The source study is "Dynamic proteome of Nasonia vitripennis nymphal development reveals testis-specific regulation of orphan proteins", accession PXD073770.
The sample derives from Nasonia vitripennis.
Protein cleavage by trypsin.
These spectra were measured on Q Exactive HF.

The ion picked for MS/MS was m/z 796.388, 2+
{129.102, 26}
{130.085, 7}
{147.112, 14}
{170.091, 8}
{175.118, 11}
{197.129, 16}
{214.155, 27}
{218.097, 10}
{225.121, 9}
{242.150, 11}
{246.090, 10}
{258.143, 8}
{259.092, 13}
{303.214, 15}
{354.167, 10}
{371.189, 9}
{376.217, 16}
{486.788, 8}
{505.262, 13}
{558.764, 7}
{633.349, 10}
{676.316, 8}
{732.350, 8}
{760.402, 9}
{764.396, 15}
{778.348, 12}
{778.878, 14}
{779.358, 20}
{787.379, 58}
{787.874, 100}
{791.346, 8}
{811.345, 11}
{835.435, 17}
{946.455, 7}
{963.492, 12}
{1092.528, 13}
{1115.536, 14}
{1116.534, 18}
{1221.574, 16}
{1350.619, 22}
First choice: QLEEEQAMKETQK (0.99)
Chemical formula: C65H110N18O26S
Calculated mass: 1590.7559 Da
Intensity explained: 71%
Bond coverage: 11 of 12
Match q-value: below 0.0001
Neutral mass: 1590.761 Da
Ion assignments: 129.10 [y1-H2O]; 130.09 [y1-NH3]; 147.11 [y1]; 214.16 [a2]; 225.12 [b2-NH3]; 242.15 [b2]; 258.14 [y2-NH3]; 259.09 [int EE]; 354.17 [b3-NH3]; 371.19 [b3]; 376.22 [y3]; 505.26 [y4]; 633.35 [y5]; 732.35 [y12 2+]; 764.40 [y6]; 787.38 [precursor-H2O 2+]; 787.87 [precursor-NH3 2+]; 811.35 [b7-NH3]; 835.44 [y7]; 946.46 [y8-NH3]; 963.49 [y8]; 1092.53 [y9]; 1221.57 [y10]; 1350.62 [y11]